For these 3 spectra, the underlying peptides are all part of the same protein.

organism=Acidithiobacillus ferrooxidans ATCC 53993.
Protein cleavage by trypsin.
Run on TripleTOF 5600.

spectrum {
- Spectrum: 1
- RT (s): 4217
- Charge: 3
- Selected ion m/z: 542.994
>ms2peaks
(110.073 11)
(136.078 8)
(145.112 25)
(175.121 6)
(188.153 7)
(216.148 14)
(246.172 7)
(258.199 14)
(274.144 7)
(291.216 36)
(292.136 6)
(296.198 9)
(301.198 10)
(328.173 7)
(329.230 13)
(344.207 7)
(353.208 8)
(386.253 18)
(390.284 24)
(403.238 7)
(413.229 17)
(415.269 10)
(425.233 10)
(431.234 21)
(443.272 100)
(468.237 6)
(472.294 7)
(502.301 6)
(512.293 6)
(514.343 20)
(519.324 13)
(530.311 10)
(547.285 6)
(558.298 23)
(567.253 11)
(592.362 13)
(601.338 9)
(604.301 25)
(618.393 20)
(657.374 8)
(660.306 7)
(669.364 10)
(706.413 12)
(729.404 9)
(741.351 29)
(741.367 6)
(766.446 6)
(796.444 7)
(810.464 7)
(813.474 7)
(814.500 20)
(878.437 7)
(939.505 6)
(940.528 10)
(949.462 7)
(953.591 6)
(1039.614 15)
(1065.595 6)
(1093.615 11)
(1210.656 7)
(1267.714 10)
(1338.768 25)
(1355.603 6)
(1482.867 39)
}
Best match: [+144.1021]-AIDNVRPVVEVK[+144.1021]
Conf.: secure
Next best: none found
Ion assignments: y1 at 291.216 | y2 at 390.284 | b4 at 558.298 | y4 at 618.393 | y6 at 814.500 | b1 at 216.148 | y3 at 519.324 | b2 at 329.230 | y9 2+ at 592.362 | y11 2+ at 706.413 | internal PVV at 296.198 | b5 at 657.374 | b6 at 813.474 | a1 at 188.153 | b6-NH3 at 796.444 | y3-NH3 at 502.301 | y7-NH3 at 953.591

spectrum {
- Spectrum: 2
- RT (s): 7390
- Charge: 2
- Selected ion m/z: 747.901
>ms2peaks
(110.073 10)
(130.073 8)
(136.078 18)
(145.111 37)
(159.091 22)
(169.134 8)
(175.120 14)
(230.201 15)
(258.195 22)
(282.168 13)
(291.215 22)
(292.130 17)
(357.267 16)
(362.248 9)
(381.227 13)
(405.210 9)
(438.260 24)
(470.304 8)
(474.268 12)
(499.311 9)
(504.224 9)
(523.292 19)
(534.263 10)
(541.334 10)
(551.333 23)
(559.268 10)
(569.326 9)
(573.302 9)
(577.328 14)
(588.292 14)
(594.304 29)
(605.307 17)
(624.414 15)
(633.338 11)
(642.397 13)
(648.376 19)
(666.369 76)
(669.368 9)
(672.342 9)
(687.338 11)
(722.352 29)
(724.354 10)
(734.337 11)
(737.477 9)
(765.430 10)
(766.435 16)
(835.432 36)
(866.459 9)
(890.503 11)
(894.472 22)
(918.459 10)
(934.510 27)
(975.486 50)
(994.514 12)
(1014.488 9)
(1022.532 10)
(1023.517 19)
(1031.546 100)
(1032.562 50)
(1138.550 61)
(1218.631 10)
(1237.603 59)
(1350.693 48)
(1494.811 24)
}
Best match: [+144.1021]-IVYGALEMVAER
Conf.: secure
Next best: none found
Ion assignments: y10 at 1138.550 | y11 at 1237.603 | y9 at 975.486 | b1 at 258.195 | b5 at 648.376 | Imm-Y at 136.078 | y5 at 605.307 | b2 at 357.267 | a1 at 230.201 | y5-NH3 at 588.292 | y1 at 175.120 | y4 at 474.268 | y6 at 734.337 | b7 at 890.503 | y8 at 918.459 | internal YGAL at 405.210
Probably co-isolated: [+144.1021]-HVGIDVEQWPVLQAYQGR, 3+, precursor 747.05. Ions: b5 at 666.369 | y6 at 722.352 | b6 at 765.430 | y7 at 835.432 | b7 at 894.472 | y8 at 934.510 | b8 at 1022.532

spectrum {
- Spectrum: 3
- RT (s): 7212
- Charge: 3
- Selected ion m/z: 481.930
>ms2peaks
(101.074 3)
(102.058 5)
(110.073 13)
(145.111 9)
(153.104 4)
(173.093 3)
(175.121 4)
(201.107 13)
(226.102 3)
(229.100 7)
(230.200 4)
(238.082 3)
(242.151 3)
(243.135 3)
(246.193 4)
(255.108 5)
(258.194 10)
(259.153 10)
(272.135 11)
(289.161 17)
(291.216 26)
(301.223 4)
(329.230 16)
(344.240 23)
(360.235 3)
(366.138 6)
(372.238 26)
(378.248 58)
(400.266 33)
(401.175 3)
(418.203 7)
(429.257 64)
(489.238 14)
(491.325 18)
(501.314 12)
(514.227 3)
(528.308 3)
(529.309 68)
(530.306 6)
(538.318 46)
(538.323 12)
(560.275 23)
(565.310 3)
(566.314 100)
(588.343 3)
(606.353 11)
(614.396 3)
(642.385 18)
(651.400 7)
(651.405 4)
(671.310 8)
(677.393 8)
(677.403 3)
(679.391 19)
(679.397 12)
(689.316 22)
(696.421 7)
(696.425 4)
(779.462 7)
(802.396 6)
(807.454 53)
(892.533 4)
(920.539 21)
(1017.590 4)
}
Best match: [+144.1021]-LAAEILEAAENR
Conf.: secure
Next best: none found
Ion assignments: b4 at 529.309 | b3 at 400.266 | y5 at 560.275 | y6 at 689.316 | b5 at 642.385 | y2 at 289.161 | b2 at 329.230 | y4 at 489.238 | a4 at 501.314 | y2-NH3 at 272.135 | b1 at 258.194 | intact tag at 145.111 | y6-H2O at 671.310 | y3 at 418.203 | y7 at 802.396 | a1 at 230.200 | y1 at 175.121 | a5 at 614.396 | y3-NH3 at 401.175

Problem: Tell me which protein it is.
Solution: Small ribosomal subunit protein uS7 (rpsG, B5ELX5).

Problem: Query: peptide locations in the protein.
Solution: IVYGALEMVAER (42-53), AIDNVRPVVEVK (65-76), LAAEILEAAENR (120-131).

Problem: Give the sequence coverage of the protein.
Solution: A total of 36 of 156 residues (23%).